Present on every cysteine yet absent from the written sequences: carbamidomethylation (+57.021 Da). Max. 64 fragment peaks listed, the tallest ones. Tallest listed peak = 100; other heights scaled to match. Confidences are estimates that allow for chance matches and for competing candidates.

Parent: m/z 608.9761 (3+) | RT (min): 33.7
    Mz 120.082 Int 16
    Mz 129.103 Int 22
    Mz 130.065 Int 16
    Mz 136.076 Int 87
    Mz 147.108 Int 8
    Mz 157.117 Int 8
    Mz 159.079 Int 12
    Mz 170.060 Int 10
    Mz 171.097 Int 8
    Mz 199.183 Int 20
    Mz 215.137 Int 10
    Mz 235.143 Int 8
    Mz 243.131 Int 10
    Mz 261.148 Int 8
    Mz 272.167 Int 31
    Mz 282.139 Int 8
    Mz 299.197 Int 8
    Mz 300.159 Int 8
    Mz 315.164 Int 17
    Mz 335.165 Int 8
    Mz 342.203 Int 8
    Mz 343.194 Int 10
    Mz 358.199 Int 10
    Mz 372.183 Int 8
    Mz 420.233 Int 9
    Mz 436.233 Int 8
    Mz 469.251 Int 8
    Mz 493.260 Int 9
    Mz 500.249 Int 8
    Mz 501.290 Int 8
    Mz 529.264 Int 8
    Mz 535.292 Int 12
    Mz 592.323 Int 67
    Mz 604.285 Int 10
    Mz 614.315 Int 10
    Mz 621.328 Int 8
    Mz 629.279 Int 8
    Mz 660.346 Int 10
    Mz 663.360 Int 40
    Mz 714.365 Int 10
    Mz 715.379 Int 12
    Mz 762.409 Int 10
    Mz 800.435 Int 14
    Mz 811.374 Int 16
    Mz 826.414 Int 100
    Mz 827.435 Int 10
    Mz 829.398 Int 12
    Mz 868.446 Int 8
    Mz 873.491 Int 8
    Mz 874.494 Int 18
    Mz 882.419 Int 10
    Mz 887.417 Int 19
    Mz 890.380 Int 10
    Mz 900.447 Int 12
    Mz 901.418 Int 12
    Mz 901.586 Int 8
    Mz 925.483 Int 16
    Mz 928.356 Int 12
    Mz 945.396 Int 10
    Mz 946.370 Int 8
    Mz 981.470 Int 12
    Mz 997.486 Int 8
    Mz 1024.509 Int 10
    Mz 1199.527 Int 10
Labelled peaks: y3 436.233 | y4 535.292 | y5 592.323 | y6 663.360 | y7 826.414 | y8 925.483 | b2 243.131 | b3 372.183 | b5 614.315 | b8 829.398 | b9 900.447 | b8-H2O 811.374 | b9-H2O 882.419 | b10-H2O 981.470 | a2 215.137 | SA internal 159.079 | ELG internal 300.159 | imm F 120.082 | imm Y 136.076
Plausible peptides:
1. IEEELGSAAVYAGVNFR: 99%
Modified residues: none
Chemical formula: C81H125N21O27
Theoretical neutral mass: 1823.9054 Da
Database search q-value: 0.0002
Precursor neutral mass: 1823.906 Da
Order not fixed by the main ion series: I1-E2, E4-L5, G6-A8, N15-R17

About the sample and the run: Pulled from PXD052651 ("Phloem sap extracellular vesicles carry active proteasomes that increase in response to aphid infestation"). The sample was taken from Cucumis melo var. momordica. Conditions of this sample: material: phloem sap extracellular vesicles. The digest was prepared with trypsin. The measurements were made on TripleTOF 5600.